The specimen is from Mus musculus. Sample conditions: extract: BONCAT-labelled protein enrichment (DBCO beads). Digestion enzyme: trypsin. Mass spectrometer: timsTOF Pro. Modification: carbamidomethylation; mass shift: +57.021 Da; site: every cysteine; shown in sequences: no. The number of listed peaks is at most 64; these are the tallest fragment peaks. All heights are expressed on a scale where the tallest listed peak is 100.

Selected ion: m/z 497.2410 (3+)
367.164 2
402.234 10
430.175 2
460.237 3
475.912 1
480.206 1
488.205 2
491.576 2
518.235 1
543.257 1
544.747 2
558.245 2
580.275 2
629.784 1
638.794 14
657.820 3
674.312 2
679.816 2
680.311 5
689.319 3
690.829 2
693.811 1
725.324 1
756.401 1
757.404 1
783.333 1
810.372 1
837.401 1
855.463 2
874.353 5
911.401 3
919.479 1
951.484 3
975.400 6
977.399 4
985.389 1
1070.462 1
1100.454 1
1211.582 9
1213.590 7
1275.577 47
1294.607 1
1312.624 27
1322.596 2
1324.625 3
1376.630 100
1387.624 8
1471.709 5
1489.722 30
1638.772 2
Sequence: no reliable match
Observed mass: 1488.701 Da